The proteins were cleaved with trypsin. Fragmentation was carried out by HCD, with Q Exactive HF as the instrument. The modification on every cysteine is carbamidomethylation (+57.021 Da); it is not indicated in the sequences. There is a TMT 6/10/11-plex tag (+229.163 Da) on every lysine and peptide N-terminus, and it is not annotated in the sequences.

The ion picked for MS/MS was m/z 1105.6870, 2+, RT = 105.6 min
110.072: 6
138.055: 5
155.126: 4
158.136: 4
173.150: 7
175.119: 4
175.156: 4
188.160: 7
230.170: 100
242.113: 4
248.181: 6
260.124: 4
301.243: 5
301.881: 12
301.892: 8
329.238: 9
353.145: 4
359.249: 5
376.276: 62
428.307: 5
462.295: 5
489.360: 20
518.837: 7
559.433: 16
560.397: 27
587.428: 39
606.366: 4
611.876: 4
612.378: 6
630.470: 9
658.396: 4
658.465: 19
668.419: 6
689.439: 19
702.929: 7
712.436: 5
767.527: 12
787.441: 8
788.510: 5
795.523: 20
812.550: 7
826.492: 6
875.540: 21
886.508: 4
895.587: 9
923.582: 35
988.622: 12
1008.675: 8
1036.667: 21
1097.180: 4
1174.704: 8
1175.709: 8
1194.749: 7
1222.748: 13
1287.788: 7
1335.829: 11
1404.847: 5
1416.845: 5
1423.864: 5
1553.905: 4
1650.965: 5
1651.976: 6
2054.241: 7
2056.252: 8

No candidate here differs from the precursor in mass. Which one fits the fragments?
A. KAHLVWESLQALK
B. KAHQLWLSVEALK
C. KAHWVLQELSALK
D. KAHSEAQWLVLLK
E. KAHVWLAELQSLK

The answer is B. Totals of matched b and y ions: 7 for A, 19 for B, 7 for C, 5 for D and 5 for E.

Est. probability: 99%
Ions assigned: 376.28 = y1 | 489.36 = y2 | 560.40 = y3 | 689.44 = y4 | 788.51 = y5 | 875.54 = y6 | 988.62 = y7 | 1174.70 = y8 | 1287.79 = y9 | 587.43 = b1 | 658.47 = b2 | 795.52 = b3 | 923.58 = b4 | 1036.67 = b5 | 1222.75 = b6 | 611.88 = b6^2 | 1335.83 = b7 | 668.42 = b7^2 | 1650.97 = b10 | 359.25 = y1-17 | 1404.85 = b8-18 | 702.93 = b8-18^2 | 559.43 = a1 | 630.47 = a2 | 767.53 = a3 | 895.59 = a4 | 1008.68 = a5 | 1194.75 = a6 | 1097.18 = prec-17^2 | 110.07 = imm H | 230.17 = intact tag | 612.38 = b6^2 iso1 | 1175.71 = y8 iso1 | 1651.98 = b10 iso1